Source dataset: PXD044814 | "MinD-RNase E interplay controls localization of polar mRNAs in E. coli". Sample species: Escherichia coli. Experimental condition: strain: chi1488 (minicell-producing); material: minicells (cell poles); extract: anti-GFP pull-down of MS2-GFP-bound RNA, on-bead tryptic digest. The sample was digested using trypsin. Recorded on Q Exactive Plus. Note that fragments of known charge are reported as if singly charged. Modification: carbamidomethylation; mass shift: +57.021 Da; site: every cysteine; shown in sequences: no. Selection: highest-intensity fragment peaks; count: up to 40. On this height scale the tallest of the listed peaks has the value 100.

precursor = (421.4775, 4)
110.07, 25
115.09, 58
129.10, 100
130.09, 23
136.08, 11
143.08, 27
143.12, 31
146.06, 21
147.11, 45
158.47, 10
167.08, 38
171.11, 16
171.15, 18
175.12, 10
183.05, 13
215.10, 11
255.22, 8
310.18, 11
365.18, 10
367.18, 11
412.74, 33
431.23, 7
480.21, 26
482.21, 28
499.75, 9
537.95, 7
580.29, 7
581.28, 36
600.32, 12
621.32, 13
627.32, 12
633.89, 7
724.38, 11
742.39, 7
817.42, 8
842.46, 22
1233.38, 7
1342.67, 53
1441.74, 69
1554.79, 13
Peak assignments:
147.11,y1 +K
310.18,y2 +Y
724.38,y6
431.23,y7++ +H
499.75,y8++ +H
621.32,y10++ +KD
1342.67,y11 +T
1441.74,y12 +V
537.95,y14+++ +AV
143.08,b2 +AA
129.10,y1-H2O
130.09,y1-NH3
115.09,a2
143.12,AV-CO internal
171.11,AV internal
215.10,VD internal
110.07,imm. H
136.08,imm. Y
Leading candidate: AAVVTKDHHVDVTYK, 99%
Molecular formula: C75H119N21O23
Theoretical neutral mass: 1681.8788 Da
Error: +1.3 ppm
Bonds covered: 10 of 14
Taxon: Escherichia coli
Observed mass: 1681.881 Da
Order not shown by the fragments: K6-D7, V10-T13